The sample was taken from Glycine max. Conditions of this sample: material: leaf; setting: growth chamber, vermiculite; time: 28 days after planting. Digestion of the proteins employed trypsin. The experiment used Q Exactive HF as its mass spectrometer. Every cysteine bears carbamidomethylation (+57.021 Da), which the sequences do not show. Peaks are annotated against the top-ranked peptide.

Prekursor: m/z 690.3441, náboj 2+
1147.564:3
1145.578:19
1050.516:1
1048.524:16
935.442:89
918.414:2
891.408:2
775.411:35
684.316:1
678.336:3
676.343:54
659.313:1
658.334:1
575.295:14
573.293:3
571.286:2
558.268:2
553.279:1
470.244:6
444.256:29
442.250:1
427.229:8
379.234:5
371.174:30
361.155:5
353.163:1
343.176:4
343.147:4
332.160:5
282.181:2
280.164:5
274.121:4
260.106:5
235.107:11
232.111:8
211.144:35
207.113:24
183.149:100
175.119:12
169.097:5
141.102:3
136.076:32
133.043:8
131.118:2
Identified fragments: 175.12 [y1], 444.26 [y4], 575.30 [y5], 676.34 [y6], 775.41 [y7], 935.44 [y8], 1048.52 [y9], 1145.58 [y10], 573.29 [y10^2], 235.11 [b2], 332.16 [b3], 558.27 [y5-17], 658.33 [y6-18], 659.31 [y6-17], 427.23 [b4-18], 918.41 [b8-18], 207.11 [a2], 141.10 [int AP-28], 169.10 [int AP], 183.15 [int PI-28], 211.14 [int PI], 232.11 [int CV-28], 260.11 [int CV], 274.12 [int IC], 282.18 [int API], 361.16 [int CVT], 371.17 [int PIC], 470.24 [int PICV], 571.29 [int PICVT], 133.04 [imm. C(cam)], 136.08 [imm. Y]
Putative peptide: YAPICVTMPTAR
Match confidence: near certain
Alternative assignments: n/a
Cleavages seen: 8 of 11
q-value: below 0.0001